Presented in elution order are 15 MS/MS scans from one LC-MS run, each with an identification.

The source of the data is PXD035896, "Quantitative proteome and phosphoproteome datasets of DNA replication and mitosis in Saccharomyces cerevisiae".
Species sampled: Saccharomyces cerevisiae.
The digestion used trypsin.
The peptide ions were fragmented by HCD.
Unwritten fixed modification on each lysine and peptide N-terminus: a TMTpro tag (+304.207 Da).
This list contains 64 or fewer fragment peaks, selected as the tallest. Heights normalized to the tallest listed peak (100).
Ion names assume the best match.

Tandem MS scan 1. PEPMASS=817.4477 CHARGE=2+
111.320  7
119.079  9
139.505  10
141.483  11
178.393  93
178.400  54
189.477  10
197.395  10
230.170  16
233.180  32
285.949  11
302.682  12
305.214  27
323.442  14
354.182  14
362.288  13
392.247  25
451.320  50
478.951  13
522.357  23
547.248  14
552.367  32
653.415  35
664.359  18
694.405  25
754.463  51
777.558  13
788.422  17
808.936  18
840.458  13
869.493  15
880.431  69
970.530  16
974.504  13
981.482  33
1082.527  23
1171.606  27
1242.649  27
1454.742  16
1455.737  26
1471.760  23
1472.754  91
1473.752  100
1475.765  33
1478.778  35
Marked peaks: 451.32 y1 +K, 552.37 y2 +T, 653.42 y3 +T, 754.46 y4 +T, 869.49 y5 +D, 970.53 y6 +T, 1171.61 y8 +SN, 1242.65 y9 +A, 392.25 b1 +S, 664.36 b4 +ASN, 880.43 b6 +TD, 981.48 b7 +T, 1082.53 b8 +T, 808.94 precursor-NH3^2, 305.21 cleaved tag
Peptide candidates: {"SASNTDTTTK": 0.99}

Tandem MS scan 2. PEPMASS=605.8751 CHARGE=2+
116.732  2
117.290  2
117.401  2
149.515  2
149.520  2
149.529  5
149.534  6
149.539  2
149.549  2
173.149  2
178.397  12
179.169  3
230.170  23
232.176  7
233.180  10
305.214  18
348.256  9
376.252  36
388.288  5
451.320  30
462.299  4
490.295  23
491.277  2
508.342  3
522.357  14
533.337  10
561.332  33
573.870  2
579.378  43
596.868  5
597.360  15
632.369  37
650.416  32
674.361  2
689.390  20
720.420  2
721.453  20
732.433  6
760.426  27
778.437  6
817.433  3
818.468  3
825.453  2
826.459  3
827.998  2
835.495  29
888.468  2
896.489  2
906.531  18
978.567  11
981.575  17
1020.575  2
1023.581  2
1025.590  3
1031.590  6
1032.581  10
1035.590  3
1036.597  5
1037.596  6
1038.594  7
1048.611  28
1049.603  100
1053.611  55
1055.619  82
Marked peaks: 451.32 y1 +K, 522.36 y2 +A, 579.38 y3 +G, 650.42 y4 +A, 721.45 y5 +A, 835.50 y6 +N, 376.25 b1 +A, 490.30 b2 +N, 561.33 b3 +A, 632.37 b4 +A, 689.39 b5 +G, 760.43 b6 +A, 818.47 y6-NH3, 348.26 a1, 462.30 a2, 533.34 a3, 732.43 a6, 596.87 precursor-H2O^2, 597.36 precursor-NH3^2, 305.21 cleaved tag
Peptide candidates: {"ANAAGAK": 0.99}

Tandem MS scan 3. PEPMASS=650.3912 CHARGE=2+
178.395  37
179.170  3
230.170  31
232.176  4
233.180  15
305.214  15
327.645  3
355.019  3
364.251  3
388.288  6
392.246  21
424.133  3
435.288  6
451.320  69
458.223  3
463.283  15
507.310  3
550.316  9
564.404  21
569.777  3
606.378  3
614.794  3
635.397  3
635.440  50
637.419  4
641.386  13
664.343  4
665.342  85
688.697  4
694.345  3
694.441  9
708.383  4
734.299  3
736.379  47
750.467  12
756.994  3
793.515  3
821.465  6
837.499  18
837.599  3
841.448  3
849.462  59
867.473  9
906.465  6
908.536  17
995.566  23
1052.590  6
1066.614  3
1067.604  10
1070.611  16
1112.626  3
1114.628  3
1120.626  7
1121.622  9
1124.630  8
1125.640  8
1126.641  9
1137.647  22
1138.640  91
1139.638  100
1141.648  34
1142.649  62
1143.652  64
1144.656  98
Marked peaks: 451.32 y1 +K, 564.40 y2 +L, 635.44 y3 +A, 750.47 y4 +D, 837.50 y5 +S, 908.54 y6 +A, 392.25 b1 +S, 463.28 b2 +A, 550.32 b3 +S, 665.34 b4 +D, 736.38 b5 +A, 849.46 b6 +L, 364.25 a1, 435.29 a2, 708.38 a5, 821.47 a6, 641.39 precursor-H2O^2, 305.21 cleaved tag
Peptide candidates: {"SASDALK": 0.99}

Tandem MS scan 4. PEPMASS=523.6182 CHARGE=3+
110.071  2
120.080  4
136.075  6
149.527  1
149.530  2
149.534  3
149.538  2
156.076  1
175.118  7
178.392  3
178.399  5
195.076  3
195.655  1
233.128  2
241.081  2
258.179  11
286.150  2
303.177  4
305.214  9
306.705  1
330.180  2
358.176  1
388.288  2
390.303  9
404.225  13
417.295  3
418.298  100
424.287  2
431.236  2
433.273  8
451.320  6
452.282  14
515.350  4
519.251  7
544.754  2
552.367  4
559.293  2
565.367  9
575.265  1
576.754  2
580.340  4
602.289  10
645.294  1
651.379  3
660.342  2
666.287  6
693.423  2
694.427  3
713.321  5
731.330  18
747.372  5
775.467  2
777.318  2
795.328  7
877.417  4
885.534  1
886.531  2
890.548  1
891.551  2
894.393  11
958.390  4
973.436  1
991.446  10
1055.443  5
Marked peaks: 175.12 y1 +R, 303.18 y2 +Q, 431.24 y3 +Q, 559.29 y4 +Q, 660.34 y5 +T, 747.37 y6 +S, 452.28 b1 +F, 565.37 b2 +L, 693.42 b3 +Q, 286.15 y2-NH3, 424.29 a1, 120.08 imm F, 305.21 cleaved tag
Peptide candidates: {"FLQESTQQQR": 0.90}
Probably co-isolated: LPPYEM(ox)DTQR, 3+, precursor 523.93. Ions: 404.23 y3, 515.35 b2, 519.25 y4, 666.29 y5, 775.47 b4, 795.33 y6, 958.39 y7, 1055.44 y8

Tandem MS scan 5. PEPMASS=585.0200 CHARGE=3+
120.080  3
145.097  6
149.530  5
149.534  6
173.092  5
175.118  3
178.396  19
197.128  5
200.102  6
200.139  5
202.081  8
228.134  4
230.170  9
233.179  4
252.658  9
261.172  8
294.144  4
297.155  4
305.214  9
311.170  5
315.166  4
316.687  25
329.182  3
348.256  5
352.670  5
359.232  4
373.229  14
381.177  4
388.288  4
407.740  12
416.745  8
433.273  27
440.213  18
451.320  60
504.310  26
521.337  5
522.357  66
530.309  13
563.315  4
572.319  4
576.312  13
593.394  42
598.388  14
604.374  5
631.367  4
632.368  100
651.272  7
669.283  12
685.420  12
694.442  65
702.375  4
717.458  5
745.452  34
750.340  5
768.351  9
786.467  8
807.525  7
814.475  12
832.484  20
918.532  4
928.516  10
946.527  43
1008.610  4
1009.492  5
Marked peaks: 451.32 y1 +K, 522.36 y2 +A, 593.39 y3 +A, 694.44 y4 +T, 807.53 y5 +I, 433.27 b1 +Q, 504.31 b2 +A, 632.37 b3 +Q, 745.45 b4 +I, 832.48 b5 +S, 946.53 b6 +N, 814.48 b5-H2O, 928.52 b6-H2O, 604.37 a3, 717.46 a4, 918.53 a6, 145.10 int(TA-CO), 173.09 int(TA), 200.10 int(AQ), 200.14 int(NI-CO), 202.08 int(SN), 228.13 int(NI), 297.16 int(ISN-H2O), 311.17 int(QIS-H2O), 315.17 int(ISN), 329.18 int(QIS), 305.21 cleaved tag
Peptide candidates: {"QAQISNITAAK": 0.99}

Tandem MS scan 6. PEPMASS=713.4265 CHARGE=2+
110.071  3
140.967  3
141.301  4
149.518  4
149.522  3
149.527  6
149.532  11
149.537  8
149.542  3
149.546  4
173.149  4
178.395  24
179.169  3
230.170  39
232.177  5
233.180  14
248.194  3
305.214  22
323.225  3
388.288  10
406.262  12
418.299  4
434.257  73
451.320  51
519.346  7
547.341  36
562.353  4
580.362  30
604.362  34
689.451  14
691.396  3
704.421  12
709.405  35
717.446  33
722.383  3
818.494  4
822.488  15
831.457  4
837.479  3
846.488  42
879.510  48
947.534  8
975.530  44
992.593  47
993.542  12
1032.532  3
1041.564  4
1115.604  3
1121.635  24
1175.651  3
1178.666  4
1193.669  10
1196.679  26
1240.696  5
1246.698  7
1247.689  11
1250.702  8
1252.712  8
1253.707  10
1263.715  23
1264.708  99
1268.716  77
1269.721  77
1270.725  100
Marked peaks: 451.32 y1 +K, 580.36 y2 +E, 709.41 y3 +E, 822.49 y4 +L, 879.51 y5 +G, 992.59 y6 +L, 434.26 b1 +E, 547.34 b2 +L, 604.36 b3 +G, 717.45 b4 +L, 846.49 b5 +E, 975.53 b6 +E, 562.35 y2-H2O, 691.40 y3-H2O, 406.26 a1, 519.35 a2, 689.45 a4, 818.49 a5, 947.53 a6, 704.42 precursor-H2O^2, 305.21 cleaved tag
Peptide candidates: {"ELGLEEK": 0.99}

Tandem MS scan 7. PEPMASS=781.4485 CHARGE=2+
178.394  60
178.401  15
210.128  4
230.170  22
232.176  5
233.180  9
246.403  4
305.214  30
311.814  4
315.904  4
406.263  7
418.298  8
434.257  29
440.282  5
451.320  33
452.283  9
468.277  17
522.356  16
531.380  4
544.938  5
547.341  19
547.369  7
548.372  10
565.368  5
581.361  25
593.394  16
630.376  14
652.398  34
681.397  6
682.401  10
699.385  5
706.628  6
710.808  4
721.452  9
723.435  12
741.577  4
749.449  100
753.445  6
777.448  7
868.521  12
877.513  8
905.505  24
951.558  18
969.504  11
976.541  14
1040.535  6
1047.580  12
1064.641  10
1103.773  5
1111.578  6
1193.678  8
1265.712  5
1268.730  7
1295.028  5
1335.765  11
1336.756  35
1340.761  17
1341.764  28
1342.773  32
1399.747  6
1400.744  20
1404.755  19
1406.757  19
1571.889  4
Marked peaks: 451.32 y1 +K, 522.36 y2 +A, 593.39 y3 +A, 721.45 y4 +Q, 868.52 y5 +F, 434.26 b1 +E, 547.34 b2 +L, 969.50 b5 +M(ox)FQ, 1040.54 b6 +A, 1111.58 b7 +A, 951.56 y6-CH4SO, 1064.64 y7-CH4SO, 630.38 b3-CH4SO, 777.45 b4-CH4SO, 905.51 b5-CH4SO, 976.54 b6-CH4SO, 1047.58 b7-CH4SO, 406.26 a1, 749.45 precursor-CH4SO^2, 305.21 cleaved tag
Peptide candidates: {"ELM(ox)FQAAK": 0.99}

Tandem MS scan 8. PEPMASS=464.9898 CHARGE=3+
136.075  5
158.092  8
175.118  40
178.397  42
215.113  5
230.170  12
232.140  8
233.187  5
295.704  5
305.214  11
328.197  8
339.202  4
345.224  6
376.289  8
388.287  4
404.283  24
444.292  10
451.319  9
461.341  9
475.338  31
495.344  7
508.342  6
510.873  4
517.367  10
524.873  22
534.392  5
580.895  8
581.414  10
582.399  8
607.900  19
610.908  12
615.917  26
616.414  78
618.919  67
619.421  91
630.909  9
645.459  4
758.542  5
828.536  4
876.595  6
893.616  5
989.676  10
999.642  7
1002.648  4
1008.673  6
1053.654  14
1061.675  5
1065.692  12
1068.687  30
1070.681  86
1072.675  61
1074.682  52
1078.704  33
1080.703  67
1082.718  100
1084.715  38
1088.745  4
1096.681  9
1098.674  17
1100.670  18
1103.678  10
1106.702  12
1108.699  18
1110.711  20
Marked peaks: 175.12 y1 +R, 232.14 y2 +G, 345.22 y3 +L, 444.29 y4 +V, 876.60 y5 +K, 989.68 y6 +I, 495.34 y6^2, 404.28 b1 +V, 517.37 b2 +I, 475.34 b3^2 +K, 524.87 b4^2 +V, 581.41 b5^2 +L, 158.09 y1-NH3, 215.11 y2-NH3, 328.20 y3-NH3, 376.29 a1, 305.21 cleaved tag
Peptide candidates: {"VIKVLGR": 0.99}

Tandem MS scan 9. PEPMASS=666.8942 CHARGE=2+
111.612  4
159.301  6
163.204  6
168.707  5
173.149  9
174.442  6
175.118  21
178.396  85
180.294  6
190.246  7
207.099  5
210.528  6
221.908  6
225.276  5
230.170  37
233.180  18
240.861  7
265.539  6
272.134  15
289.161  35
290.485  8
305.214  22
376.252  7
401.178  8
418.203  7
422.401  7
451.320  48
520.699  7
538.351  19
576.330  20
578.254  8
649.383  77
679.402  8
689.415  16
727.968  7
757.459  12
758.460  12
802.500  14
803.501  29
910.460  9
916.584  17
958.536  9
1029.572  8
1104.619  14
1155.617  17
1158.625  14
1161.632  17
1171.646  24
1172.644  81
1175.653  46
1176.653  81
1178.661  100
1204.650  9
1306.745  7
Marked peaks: 175.12 y1 +R, 289.16 y2 +N, 418.20 y3 +E, 757.46 y6 +ILL, 376.25 b1 +A, 576.33 b3 +AE, 689.42 b4 +I, 802.50 b5 +L, 272.13 y2-NH3, 401.18 y3-NH3, 305.21 cleaved tag
Peptide candidates: {"AAEILLENR": 0.90}

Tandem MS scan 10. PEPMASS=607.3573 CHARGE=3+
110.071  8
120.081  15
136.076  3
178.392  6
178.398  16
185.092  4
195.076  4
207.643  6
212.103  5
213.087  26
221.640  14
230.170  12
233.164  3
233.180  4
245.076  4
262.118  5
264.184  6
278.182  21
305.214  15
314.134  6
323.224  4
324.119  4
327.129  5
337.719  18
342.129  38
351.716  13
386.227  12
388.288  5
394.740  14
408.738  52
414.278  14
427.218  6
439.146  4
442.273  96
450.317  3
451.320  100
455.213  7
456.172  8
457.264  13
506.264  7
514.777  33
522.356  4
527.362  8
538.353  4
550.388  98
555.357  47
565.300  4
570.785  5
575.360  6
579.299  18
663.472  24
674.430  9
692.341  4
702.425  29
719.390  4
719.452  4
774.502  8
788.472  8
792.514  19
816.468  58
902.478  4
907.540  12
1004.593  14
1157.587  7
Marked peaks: 451.32 y1 +K, 550.39 y2 +V, 663.47 y3 +I, 792.51 y4 +E, 907.54 y5 +D, 1004.59 y6 +P, 442.27 b1 +H, 221.64 b1^2, 555.36 b2 +L, 278.18 b2^2, 702.43 b3 +F, 351.72 b3^2, 816.47 b4 +N, 408.74 b4^2, 457.26 b5^2 +P, 514.78 b6^2 +D, 1157.59 b7 +E, 579.30 b7^2, 774.50 y4-H2O, 506.26 b6-NH3^2, 570.79 b7-NH3^2, 414.28 a1, 527.36 a2, 674.43 a3, 788.47 a4, 185.09 int(PD-CO), 212.10 int(NP), 213.09 int(PD), 245.08 int(DE), 262.12 int(FN), 324.12 int(PDE-H2O), 327.13 int(NPD), 342.13 int(PDE), 455.21 int(PDEI), 456.17 int(NPDE), 110.07 imm H, 120.08 imm F, 305.21 cleaved tag
Peptide candidates: {"HLFNPDEIVK": 0.99}

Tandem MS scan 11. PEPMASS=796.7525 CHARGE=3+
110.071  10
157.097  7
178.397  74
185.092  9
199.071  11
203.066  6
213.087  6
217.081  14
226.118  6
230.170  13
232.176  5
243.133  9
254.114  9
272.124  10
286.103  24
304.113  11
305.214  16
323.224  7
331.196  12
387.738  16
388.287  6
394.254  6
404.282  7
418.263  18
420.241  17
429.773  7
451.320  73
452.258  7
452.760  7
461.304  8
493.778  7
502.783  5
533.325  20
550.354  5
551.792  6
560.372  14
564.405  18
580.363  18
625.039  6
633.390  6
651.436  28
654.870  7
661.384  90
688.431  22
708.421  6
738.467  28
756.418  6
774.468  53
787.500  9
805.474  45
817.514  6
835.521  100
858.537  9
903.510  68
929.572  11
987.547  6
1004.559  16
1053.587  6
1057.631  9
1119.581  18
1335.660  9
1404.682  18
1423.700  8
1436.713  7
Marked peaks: 451.32 y1 +K, 564.41 y2 +L, 651.44 y3 +S, 738.47 y4 +S, 835.52 y5 +P, 418.26 y5^2, 1053.59 y7 +SM, 420.24 b1 +D, 533.33 b2 +L, 661.38 b3 +Q, 774.47 b4 +L, 903.51 b5 +E, 1004.56 b6 +T, 1119.58 b7 +D, 1335.66 b9 +SE, 817.51 y5-H2O, 1404.68 b10-H2O, 633.39 a3, 157.10 int(PS-CO), 185.09 int(PS), 199.07 int(TD-H2O), 203.07 int(DS), 217.08 int(TD), 243.13 int(LE), 254.11 int(PSS-H2O), 272.12 int(PSS), 286.10 int(TDS-H2O), 304.11 int(TDS), 305.21 cleaved tag
Peptide candidates: {"DLQLETDSESMPSSLK": 0.99}

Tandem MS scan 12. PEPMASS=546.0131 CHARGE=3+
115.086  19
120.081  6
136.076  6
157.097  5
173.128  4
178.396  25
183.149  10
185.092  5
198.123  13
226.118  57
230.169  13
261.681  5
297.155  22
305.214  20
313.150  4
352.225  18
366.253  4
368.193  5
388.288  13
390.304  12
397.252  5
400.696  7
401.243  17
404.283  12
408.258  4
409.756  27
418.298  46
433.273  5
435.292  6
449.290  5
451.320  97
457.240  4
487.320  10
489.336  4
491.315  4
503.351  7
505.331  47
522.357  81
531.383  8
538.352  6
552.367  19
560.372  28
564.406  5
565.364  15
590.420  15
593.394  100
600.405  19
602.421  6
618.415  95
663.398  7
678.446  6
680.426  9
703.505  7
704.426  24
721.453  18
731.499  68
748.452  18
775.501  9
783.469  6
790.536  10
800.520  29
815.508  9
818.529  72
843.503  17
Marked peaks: 451.32 y1 +K, 565.36 y2 +N, 678.45 y3 +L, 775.50 y4 +P, 404.28 b1 +V, 491.32 b2 +S, 748.45 b5 +VTG, 305.21 cleaved tag
Peptide candidates: {"VSVTGLPLNK": 0.90}

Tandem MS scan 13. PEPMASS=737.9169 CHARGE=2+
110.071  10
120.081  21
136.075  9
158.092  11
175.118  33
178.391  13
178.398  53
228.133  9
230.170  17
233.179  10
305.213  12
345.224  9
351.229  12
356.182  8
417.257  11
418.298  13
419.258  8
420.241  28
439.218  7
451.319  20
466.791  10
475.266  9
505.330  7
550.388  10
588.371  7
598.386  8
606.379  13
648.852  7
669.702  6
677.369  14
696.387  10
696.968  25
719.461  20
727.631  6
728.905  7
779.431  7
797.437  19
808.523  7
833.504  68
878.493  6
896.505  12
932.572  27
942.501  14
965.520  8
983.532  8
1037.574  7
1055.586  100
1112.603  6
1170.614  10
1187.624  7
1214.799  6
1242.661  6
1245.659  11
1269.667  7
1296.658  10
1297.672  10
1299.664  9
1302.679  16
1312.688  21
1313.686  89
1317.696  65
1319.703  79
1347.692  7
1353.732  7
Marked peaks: 175.12 y1 +R, 345.22 y3 +GI, 942.50 y8, 1055.59 y9 +I, 420.24 b1 +D, 696.39 b3 +IY, 797.44 b4 +T, 896.51 b5 +V, 983.53 b6 +S, 1187.62 b8 +FG, 158.09 y1-NH3, 475.27 y4-NH3, 1037.57 y9-H2O, 878.49 b5-H2O, 965.52 b6-H2O, 505.33 a2, 728.91 precursor-H2O^2, 120.08 imm F, 136.08 imm Y, 305.21 cleaved tag
Peptide candidates: {"DIYTVSFGIR": 0.99}

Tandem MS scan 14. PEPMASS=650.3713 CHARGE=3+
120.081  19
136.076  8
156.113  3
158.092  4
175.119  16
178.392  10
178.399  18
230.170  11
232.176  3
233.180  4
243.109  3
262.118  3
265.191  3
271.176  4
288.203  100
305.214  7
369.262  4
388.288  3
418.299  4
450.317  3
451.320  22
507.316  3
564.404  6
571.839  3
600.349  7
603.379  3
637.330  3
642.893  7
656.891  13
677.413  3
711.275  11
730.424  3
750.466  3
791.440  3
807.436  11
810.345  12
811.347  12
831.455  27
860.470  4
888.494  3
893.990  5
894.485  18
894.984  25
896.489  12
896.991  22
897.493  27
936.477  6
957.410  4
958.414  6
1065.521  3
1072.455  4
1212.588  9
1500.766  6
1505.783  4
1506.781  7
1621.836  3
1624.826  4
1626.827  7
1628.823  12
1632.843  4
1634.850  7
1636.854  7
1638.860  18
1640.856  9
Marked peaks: 175.12 y1 +R, 288.20 y2 +L, 637.33 y5 +FSD, 807.44 y7 +GI, 936.48 y8 +E, 1065.52 y9 +E, 1212.59 y10 +F, 369.26 b1^2 +K, 507.32 b3^2 +FE, 571.84 b4^2 +E, 600.35 b5^2 +G, 656.89 b6^2 +I, 730.42 b7^2 +F, 831.46 b9^2 +SD, 158.09 y1-NH3, 271.18 y2-NH3, 120.08 imm F, 305.21 cleaved tag
Peptide candidates: {"KFEEGIFSDLR": 0.99}

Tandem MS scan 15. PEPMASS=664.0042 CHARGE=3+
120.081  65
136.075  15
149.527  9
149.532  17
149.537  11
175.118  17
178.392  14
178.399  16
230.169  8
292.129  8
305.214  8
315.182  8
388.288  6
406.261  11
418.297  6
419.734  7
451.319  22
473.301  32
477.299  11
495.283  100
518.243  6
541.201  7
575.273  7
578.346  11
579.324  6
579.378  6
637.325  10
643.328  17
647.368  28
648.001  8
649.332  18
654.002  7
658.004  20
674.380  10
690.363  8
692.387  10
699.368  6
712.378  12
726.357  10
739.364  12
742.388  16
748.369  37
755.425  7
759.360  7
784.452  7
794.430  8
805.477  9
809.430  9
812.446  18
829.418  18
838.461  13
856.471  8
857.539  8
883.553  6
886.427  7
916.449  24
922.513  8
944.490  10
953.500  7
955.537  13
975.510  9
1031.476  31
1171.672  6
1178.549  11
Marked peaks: 175.12 y1 +R, 579.32 y4 +QYL, 742.39 y5 +Y, 829.42 y6 +S, 916.45 y7 +S, 1031.48 y8 +D, 1178.55 y9 +F, 406.26 b1 +T, 477.30 b2 +A, 578.35 b3 +T, 812.45 b5 +SF, 647.37 b4-H2O, 794.43 b5-H2O, 784.45 a5, 120.08 imm F, 136.08 imm Y, 305.21 cleaved tag
Peptide candidates: {"TATSFFDSSYQYLR": 0.90}